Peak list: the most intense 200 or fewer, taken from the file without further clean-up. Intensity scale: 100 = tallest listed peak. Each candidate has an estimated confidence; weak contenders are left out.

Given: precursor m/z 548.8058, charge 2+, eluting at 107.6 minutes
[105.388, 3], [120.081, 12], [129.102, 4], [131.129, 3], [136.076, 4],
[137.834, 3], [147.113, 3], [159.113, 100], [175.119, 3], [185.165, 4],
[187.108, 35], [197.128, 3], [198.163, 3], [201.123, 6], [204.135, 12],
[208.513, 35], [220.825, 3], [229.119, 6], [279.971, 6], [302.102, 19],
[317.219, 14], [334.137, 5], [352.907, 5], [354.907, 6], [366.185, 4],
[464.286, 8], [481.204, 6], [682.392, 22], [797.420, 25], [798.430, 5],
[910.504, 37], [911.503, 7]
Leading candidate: SVLDAFFLGK
Match confidence: confident
Mods: none | Error: +0.5 ppm | Explained intensity: 72% | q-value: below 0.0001 | Measured neutral mass: 1095.597 Da
Ion assignments: y1 (147.113), y2 (204.135), y3 (317.219), y4 (464.286), y6 (682.392), y7 (797.420), y8 (910.504), b2 (187.108), y1-H2O (129.102), a2 (159.113), int LD-CO (201.123), int LD (229.119), imm(F) (120.081), y7 isotope (798.430), y8 isotope (911.503)

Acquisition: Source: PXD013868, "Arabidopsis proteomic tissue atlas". The sample is from Arabidopsis thaliana. Experimental condition: strain: Columbia-0; genotype: wild type. Proteolysis: trypsin. Instrument used: Q Exactive HF. Fragmentation used: HCD.